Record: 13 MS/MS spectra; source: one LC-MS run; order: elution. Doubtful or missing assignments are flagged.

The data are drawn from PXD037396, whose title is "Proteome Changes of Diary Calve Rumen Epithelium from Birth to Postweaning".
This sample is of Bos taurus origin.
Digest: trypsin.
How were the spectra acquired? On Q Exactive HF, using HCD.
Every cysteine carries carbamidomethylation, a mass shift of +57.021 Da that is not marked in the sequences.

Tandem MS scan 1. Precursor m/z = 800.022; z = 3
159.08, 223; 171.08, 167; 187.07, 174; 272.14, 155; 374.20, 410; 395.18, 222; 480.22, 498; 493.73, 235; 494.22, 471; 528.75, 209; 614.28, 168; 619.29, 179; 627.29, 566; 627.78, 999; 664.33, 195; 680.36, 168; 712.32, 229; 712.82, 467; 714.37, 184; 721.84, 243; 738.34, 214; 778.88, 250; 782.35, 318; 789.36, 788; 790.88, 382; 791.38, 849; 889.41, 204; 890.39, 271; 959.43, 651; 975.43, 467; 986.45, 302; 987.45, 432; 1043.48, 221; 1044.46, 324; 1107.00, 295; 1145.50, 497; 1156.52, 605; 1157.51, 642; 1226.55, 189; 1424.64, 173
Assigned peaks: 159.08 = a2, 187.07 = b2, 374.20 = y4, 493.73 = y11++, 614.28 = y7-H2O, 627.29 = y14++, 712.32 = y16++, 889.41 = y10, 975.43 = b11, 986.45 = y11, 1043.48 = y12, 1145.50 = b13, 1156.52 = y13
Match: GEP[+15.9949]GPQGHAGAP[+15.9949]GPP[+15.9949]GPP[+15.9949]GSNGSP[+15.9949]GGK - 0.35; else other - 0.65
Observed mass: 2397.044 Da

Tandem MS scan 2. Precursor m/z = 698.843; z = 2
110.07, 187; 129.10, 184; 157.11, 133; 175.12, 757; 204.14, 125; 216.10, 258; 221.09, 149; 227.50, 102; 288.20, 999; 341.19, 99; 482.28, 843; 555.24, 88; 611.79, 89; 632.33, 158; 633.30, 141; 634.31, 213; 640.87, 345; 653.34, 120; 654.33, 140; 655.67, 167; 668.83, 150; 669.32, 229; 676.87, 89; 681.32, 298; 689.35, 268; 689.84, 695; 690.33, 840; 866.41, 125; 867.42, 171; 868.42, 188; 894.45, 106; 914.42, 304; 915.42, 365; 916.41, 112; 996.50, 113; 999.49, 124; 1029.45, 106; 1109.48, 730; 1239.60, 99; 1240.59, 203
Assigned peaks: 110.07 = imm. H, 157.11 = y1-H2O, 175.12 = y1, 288.20 = y2, 482.28 = b4, 555.24 = b9++, 611.79 = b10++, 689.84 = p-H2O++, 690.33 = p-NH3++, 866.41 = b7, 915.42 = y7, 1109.48 = b9, 1240.59 = y10
Match: RPIDCSHQN[+0.9840]LR - 0.98
Modifications: deamidation on N9 | Explained intensity: 57% | Backbone bonds with an ion: 5 of 10 | Source protein: Alpha-2-macroglobulin like 1 (A2ML1, F1MB32) | Observed mass: 1395.671 Da | Residues whose order the peaks leave open: P2-D4, C5-H7, Q8-N9

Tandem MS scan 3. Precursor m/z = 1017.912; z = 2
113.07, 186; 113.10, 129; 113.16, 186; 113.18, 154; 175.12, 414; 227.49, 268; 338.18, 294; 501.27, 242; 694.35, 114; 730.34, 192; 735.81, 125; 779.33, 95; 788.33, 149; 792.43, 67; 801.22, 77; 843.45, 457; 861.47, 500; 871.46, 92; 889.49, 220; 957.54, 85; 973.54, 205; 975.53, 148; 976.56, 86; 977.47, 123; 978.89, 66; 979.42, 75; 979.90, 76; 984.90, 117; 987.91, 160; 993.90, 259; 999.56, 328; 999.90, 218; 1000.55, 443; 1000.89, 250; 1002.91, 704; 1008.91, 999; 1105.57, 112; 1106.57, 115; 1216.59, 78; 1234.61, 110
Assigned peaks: 175.12 = y1, 338.18 = y2, 694.35 = y5, 801.22 = b7, 977.47 = y8, 1008.91 = p-H2O++, 1105.57 = y9, 1106.57 = y9 isotope, 1216.59 = y10-H2O, 1234.61 = y10
Match: SNEESSEEKGPEVQEYR with a calcium ion in place of two protons (+37.947 Da); the site is not settled - 0.40; else other - 0.60
Observed mass: 2033.809 Da

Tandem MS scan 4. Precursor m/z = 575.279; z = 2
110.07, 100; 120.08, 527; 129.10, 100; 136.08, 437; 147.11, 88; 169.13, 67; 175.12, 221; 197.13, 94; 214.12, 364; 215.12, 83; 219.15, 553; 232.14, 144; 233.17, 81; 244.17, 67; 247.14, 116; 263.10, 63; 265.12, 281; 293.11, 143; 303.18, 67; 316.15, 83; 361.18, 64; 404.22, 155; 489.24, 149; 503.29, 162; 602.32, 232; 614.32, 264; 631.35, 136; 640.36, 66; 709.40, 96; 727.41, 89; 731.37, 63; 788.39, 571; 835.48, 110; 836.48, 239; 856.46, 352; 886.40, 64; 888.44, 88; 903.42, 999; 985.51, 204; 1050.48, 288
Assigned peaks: 175.12 = y1, 265.12 = b2, 303.18 = y3, 788.39 = y7, 886.40 = b8-H2O
Match: ELPQDLEGAR, carrying a sodium ion in place of a proton (+21.982 Da) at an undetermined site - 0.35; else NSQSCRRNK - 0.10; else other - 0.55
Observed mass: 1148.543 Da

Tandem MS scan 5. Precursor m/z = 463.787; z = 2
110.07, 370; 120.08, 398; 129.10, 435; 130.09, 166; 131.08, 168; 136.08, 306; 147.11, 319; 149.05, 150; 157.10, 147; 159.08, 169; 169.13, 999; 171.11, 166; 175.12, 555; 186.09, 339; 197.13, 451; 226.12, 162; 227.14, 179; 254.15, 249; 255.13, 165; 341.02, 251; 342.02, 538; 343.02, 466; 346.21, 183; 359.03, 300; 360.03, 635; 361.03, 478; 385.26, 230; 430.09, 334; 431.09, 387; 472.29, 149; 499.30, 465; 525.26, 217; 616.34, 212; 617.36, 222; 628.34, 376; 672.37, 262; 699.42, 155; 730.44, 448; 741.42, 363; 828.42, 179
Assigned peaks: 129.10 = y1-H2O, 130.09 = y1-NH3, 147.11 = y1, 169.13 = a2, 197.13 = b2, 346.21 = y3, 617.36 = y6, 730.44 = y7
Match: PVLSAIAQK - 0.98
Modifications: none | Explained intensity: 25% | Backbone bonds with an ion: 4 of 8 | Observed mass: 925.559 Da | Specificity: one end was not made by the enzyme | Residues whose order the peaks leave open: P1-V2, S4-I6, A7-Q8

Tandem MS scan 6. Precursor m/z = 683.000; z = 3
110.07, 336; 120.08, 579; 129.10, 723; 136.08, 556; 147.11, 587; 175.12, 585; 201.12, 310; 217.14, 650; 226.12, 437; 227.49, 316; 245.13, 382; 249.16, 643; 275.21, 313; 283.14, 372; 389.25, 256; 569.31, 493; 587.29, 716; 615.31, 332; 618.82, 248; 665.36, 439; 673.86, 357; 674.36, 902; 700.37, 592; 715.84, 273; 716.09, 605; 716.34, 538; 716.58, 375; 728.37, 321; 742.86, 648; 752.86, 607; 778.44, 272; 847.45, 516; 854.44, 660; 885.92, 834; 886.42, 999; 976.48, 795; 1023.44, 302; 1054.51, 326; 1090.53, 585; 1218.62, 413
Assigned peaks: 110.07 = imm. H, 136.08 = imm. Y, 175.12 = y1, 249.16 = a2, 569.31 = y5, 742.86 = y14++, 854.44 = y8, 885.92 = y17++, 886.42 = b8, 1023.44 = b9
Match: YLGTQPEPDAVGLDSGHIR and a sodium ion in place of a proton (+21.982 Da), position not fixed by the fragments - 0.40; else other - 0.60
Observed mass: 2045.978 Da

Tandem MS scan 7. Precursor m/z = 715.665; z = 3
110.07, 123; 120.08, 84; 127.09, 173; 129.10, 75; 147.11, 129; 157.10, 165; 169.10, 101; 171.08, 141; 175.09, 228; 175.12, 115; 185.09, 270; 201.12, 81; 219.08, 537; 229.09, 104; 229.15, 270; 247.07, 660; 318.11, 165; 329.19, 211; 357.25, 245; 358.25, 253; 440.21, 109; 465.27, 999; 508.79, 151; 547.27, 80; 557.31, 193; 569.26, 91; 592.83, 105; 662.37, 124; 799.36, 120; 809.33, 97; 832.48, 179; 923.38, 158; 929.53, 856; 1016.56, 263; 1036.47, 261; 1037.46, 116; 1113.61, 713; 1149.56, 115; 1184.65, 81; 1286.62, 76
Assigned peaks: 110.07 = imm. H, 175.09 = a2, 175.12 = y1, 799.36 = y14-NH3++, 809.33 = y7, 923.38 = y8, 1036.47 = y9, 1149.56 = y10, 1286.62 = y11
Match: AMNNVQAEHILNSCCGLGR selected as M+1 - 0.45; else AMN[+0.9840]NVQAEHILNSCCGLGR - 0.40; else other - 0.15
Source protein: Transmembrane protease serine (LOC518437, E1BJM8) | Observed mass: 2143.973 Da (M+1 peak)

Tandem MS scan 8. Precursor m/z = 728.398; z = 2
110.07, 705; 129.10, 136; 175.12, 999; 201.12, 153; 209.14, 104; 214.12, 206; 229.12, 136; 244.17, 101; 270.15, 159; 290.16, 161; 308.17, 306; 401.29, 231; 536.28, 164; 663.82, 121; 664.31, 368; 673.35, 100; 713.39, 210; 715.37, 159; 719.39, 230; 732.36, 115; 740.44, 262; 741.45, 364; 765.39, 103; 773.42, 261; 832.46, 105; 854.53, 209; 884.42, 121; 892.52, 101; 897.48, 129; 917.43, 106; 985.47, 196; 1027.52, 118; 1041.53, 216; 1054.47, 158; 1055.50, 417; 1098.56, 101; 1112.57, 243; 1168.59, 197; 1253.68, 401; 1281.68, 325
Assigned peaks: -
Match: no reliable match
Observed mass: 1454.781 Da

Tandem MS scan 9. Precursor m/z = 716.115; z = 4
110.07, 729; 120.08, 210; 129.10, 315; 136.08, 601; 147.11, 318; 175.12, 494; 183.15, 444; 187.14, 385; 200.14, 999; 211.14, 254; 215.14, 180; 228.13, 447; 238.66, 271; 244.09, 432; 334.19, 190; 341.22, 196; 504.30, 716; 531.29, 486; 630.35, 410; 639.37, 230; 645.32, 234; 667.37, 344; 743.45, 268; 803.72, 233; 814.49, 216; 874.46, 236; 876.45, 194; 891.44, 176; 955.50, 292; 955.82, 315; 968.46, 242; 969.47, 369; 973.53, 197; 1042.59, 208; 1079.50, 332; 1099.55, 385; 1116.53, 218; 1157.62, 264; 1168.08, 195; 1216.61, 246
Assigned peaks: 110.07 = imm. H, 136.08 = imm. Y, 175.12 = y1, 200.14 = a2, 228.13 = b2, 341.22 = b3, 531.29 = y4, 630.35 = y5, 743.45 = y6, 814.49 = y7, 1042.59 = y9, 1116.53 = b19++, 1157.62 = y10
Match: NILIHDNYKPETHEN[+0.9840]DIALVQLDR - 0.85; else other - 0.15
Modifications: deamidation on N15 | Explained intensity: 41% | Backbone bonds with an ion: 9 of 23 | Source protein: Transmembrane serine protease 11D (TMPRSS11D, F1N205) | Observed mass: 2860.431 Da | Residues whose order the peaks leave open: N1-I2, I4-E14, D16-I17, Q21-D23

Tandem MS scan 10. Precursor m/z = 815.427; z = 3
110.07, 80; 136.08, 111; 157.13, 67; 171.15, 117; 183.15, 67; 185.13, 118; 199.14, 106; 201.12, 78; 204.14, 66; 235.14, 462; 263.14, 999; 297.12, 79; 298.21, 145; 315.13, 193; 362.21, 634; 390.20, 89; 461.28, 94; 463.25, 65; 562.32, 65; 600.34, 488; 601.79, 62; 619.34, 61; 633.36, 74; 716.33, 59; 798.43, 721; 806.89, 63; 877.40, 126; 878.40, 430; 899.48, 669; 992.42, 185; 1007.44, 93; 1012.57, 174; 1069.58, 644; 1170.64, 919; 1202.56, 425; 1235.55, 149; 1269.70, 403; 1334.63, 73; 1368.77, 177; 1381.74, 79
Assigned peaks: 110.07 = imm. H, 136.08 = imm. Y, 1381.74 = y13
Match: LLPSGPPEEAAPGTPYLHIEGAAR selected as M+1 - 0.30; else other - 0.70
Observed mass: 2443.259 Da (M+1 peak)

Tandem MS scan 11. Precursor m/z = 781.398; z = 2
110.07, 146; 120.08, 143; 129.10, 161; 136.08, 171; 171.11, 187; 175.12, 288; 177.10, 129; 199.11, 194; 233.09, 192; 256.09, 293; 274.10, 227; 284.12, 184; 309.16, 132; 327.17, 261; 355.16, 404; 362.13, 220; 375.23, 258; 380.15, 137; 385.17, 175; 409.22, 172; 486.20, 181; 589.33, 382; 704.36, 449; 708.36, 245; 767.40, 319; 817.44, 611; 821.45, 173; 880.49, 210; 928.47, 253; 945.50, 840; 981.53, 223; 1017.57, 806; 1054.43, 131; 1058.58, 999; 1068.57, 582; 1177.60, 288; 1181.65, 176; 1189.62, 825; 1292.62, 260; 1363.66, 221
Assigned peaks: 175.12 = y1, 256.09 = b3-H2O, 274.10 = b3, 355.16 = b4-H2O, 375.23 = y3, 409.22 = y7++, 486.20 = b5-H2O, 589.33 = y5, 704.36 = y6, 708.36 = y13-NH3++, 817.44 = y7, 928.47 = y8-NH3, 945.50 = y8, 1058.58 = y9, 1189.62 = y10
Match: EGSVMLQIDVDTVR - 0.99
Modifications: none | Explained intensity: 52% | Backbone bonds with an ion: 9 of 13 | Source protein: Methanethiol oxidase (SELENBP1, Q2KJ32) | Observed mass: 1560.781 Da | Residues whose order the peaks leave open: E1-S3, V10-D11, T12-V13

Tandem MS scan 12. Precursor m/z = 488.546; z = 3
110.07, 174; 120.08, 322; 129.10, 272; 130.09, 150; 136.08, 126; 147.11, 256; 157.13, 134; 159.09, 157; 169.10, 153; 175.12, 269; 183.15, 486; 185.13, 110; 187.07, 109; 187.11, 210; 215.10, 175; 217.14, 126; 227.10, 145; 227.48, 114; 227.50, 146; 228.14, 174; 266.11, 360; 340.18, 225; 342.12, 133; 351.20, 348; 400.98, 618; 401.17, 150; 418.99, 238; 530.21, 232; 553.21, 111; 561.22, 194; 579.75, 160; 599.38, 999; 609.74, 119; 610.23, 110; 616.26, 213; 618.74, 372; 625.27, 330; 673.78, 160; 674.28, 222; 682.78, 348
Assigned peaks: -
Match: none found
Observed mass: 1462.616 Da

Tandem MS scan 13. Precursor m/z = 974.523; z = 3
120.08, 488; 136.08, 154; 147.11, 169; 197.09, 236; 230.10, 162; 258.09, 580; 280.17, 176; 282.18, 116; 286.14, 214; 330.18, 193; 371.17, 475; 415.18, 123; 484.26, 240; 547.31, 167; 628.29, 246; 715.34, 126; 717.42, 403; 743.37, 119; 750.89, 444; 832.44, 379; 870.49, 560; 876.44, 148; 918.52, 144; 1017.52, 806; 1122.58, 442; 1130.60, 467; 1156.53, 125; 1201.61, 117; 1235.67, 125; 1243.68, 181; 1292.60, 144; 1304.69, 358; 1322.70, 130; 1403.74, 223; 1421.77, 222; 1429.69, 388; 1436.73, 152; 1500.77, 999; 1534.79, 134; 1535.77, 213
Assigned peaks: 120.08 = imm. F, 136.08 = imm. Y, 147.11 = y1, 230.10 = int PC-CO, 258.09 = int PC, 286.14 = int N[+0.9840]GI, 371.17 = int PCI, 484.26 = int PCIL, 547.31 = y5, 717.42 = y7, 750.89 = y14++, 832.44 = y8, 876.44 = b8, 1017.52 = y10, 1122.58 = b10, 1130.60 = y11, 1235.67 = b11, 1243.68 = y12, 1304.69 = b12-H2O, 1322.70 = b12, 1421.77 = b13, 1500.77 = y14
Match: GLYGIKEDVFLSVPCILGQN[+0.9840]GISDVVK - 0.99
Modifications: deamidation on N20 | Explained intensity: 69% | Backbone bonds with an ion: 12 of 26 | Observed mass: 2920.547 Da | Residues whose order the peaks leave open: G1-D8, V9-F10, P14-C15, G18-Q19, G21-I22, S23-V26